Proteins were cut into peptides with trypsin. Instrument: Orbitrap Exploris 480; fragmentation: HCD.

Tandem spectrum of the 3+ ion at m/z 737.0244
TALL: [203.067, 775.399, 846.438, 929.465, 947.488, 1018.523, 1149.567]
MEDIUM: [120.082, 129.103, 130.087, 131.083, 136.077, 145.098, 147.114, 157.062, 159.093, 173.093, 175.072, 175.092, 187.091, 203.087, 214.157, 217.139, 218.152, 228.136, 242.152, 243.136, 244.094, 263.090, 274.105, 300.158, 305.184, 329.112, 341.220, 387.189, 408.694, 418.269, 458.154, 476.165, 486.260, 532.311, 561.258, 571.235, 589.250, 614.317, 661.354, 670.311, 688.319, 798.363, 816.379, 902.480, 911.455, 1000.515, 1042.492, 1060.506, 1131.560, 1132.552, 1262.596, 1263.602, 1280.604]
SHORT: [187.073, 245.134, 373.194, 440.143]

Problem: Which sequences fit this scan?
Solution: SDSGELVQIMMATANENLSAK
Match probability: 0.90

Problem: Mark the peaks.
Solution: y1-H2O+ 129.103, y1-NH3+ 130.087, internal-AT-CO 145.098, y1+ 147.114, internal-AT 173.093, a2+ 175.072, internal-MA-CO 175.092, internal-GE 187.073, b2+ 203.067, internal-MA 203.087, internal-QI-CO 214.157, internal-IM-CO 217.139, y2+ 218.152, internal-VQ 228.136, internal-QI 242.152, internal-EL 243.136, internal-NE 244.094, internal-IM 245.134, internal-MM 263.090, internal-SGE 274.105, internal-GEL 300.158, y3+ 305.184, b4-H2O+ 329.112, internal-LVQ 341.220, internal-QIM 373.194, internal-SGEL 387.189, y4+ 418.269, b5-H2O+ 458.154, b5+ 476.165, y5+ 532.311, a6+ 561.258, b6-H2O+ 571.235, b6+ 589.250, y6+ 661.354, b7-H2O+ 670.311, b7+ 688.319, y7+ 775.399, b8-H2O+ 798.363, b8+ 816.379, y8+ 846.438, b9-H2O+ 911.455, b9+ 929.465, y9+ 947.488, y10-H2O+ 1000.515, y10+ 1018.523, b10-H2O+ 1042.492, b10+ 1060.506, y11-H2O+ 1131.560, y11+ 1149.567, y12+ 1280.604

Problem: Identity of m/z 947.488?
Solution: Identity of m/z 947.488: y9+ - the last 9 residues (TANENLSAK), charge 1+.

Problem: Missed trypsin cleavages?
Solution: Zero missed sites.